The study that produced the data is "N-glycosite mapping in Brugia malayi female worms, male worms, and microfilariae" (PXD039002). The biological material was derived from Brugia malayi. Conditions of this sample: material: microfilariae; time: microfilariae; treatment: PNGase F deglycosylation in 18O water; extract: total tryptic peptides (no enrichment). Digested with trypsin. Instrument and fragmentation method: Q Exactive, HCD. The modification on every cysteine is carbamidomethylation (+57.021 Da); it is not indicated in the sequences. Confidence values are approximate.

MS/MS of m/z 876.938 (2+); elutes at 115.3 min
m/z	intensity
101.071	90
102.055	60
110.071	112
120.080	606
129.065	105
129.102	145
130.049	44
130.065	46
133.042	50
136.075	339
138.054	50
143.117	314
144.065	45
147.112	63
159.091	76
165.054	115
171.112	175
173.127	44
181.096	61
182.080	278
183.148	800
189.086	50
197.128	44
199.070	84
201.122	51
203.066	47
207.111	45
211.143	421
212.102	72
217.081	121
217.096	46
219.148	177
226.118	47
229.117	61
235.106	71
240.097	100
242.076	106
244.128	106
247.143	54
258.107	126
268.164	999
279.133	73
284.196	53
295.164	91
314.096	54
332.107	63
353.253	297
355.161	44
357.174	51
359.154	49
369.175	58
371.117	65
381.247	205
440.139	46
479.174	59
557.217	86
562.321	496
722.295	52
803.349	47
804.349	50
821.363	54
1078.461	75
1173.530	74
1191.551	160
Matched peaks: y1 +Y (182.080), y2 +L (295.164), y5 +PLG (562.321), b2 +VF (247.143), b7 (722.295), b8 +V (821.363), b10 +EQ (1078.461), b11 +I (1191.551), b8-18 (803.349), b11-18 (1173.530), a2 (219.148), int(SGV-18) (226.118), int(SGV) (244.128), int(PLG) (268.164), int(LGL) (284.196), int(SED-18) (314.096), int(SED) (332.107), int(VEQ) (357.174), int(DSGV) (359.154), int(IPLG) (381.247), int(FSED) (479.174), Q immonium (101.071), E immonium (102.055), F immonium (120.080), Y immonium (136.075)
Candidate: VFSEDSGVEQIPLGLY (0.90)
Molecular formula: C80H121N17O27
Theoretical neutral mass: 1751.8618 Da
Share of listed intensity explained: 50%
Bond coverage: 7 of 15
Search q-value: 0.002
Organism: Brugia malayi
Precursor neutral mass: 1751.861 Da
Cleavage: one end was not made by the enzyme